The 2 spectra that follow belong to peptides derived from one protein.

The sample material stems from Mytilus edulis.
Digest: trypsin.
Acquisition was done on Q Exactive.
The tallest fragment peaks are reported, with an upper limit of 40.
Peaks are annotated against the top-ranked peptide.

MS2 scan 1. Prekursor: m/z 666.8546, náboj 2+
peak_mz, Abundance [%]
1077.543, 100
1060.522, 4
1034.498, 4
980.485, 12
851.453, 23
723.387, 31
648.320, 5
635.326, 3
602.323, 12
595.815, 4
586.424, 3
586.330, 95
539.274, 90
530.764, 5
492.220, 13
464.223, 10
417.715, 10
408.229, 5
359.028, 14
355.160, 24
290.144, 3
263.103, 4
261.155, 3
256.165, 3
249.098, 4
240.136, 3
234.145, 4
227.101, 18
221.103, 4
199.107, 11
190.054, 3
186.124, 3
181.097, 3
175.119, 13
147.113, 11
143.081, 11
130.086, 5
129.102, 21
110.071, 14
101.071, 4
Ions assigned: imm(Q) (101.071), imm(H) (110.071), b2+ (143.081), y1+ (175.119), PT-H2O internal (181.097), PT internal (199.107), PE internal (227.101), b3+ (256.165), PEQ internal (355.160), y7-NH3++ (417.715), QHPT internal (464.223), PEQH internal (492.220), y9-NH3++ (530.764), y9++ (539.274), y5+ (586.330), y10++ (595.815), y6+ (723.387), y7+ (851.453), y8+ (980.485), y9-NH3+ (1060.522), y9+ (1077.543)
First choice: AAIPEQHPTNVR, probability 0.99

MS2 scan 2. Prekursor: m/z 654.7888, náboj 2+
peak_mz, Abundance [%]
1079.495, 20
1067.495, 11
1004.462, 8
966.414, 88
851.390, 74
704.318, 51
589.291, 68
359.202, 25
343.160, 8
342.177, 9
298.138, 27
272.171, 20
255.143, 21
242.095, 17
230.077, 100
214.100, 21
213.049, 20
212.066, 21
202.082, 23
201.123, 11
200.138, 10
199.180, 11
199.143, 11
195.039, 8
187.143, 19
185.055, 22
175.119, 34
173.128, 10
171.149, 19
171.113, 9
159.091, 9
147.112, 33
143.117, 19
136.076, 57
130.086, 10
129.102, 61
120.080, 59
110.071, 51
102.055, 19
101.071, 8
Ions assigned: imm(E) (102.055), imm(F) (120.080), y1+ (175.119), a2+ (202.082), b2-H2O+ (212.066), b2-NH3+ (213.049), b2+ (230.077), y2-NH3+ (255.143), y2+ (272.171), y3-NH3+ (342.177), b3+ (343.160), y3+ (359.202), y5+ (589.291), y6+ (704.318), y7+ (851.390), y8+ (966.414), y9+ (1079.495)
First choice: DNLDFDTESPR, probability 0.99

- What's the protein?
  NRCAM (MEDL_64353, A0A8S3VCR4).

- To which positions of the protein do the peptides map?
  DNLDFDTESPR (147-157), AAIPEQHPTNVR (782-793).

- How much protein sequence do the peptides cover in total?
  Of the 1271 residues in the protein, the peptides cover 23, or 2%.